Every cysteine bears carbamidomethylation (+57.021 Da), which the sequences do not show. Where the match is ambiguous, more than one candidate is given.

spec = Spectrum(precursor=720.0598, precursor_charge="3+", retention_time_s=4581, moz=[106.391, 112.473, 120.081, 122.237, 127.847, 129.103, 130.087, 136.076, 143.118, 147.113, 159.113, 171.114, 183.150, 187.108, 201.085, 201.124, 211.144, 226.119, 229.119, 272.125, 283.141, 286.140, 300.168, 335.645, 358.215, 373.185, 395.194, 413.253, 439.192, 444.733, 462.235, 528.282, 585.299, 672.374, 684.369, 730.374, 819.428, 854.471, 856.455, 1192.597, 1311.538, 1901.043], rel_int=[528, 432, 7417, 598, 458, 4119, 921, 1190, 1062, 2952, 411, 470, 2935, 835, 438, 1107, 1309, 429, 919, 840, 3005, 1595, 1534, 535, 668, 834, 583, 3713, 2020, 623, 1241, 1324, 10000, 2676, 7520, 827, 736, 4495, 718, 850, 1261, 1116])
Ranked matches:
1. DKFAPIFSVADLGIVGDLH(ox)K, probability 90%
Mods: oxidation on H19 | Formula: C100H156N24O29 | Theoretical neutral mass: 2157.1470 Da | Share of listed intensity explained: 87% | Bonds covered: 9 of 19 | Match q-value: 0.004 | Protein match: Electron transfer flavoprotein subunit alpha (etfA, A0A0B7GWC8) | Measured neutral mass: 2157.158 Da | Residues the ladder does not order: D1-A4, P5-I6, F7-L12, G13-I14
Ion assignments: [(120.081, "immonium F"), (129.103, "y1-18"), (130.087, "y1-17"), (143.118, "internal VA-28"), (147.113, "y1"), (159.113, "internal SV-28"), (171.114, "internal VA"), (183.150, "internal PI-28"), (187.108, "internal SV"), (201.124, "internal DL-28"), (211.144, "internal PI"), (226.119, "b2-18"), (229.119, "internal DL"), (272.125, "internal VGD"), (283.141, "y2-17"), (286.140, "internal VAD"), (300.168, "y2"), (358.215, "internal PIF"), (373.185, "b3-18"), (413.253, "y3"), (439.192, "internal GDLH(ox)"), (444.733, "b8-18^2"), (462.235, "b4"), (528.282, "y4"), (585.299, "y5"), (672.374, "b6"), (684.369, "y6"), (854.471, "y8")]

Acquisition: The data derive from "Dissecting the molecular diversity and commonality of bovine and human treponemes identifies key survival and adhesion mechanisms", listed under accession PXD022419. Conditions of this sample: material: cell pellet. Protease used: trypsin. The instrument used was Q Exactive.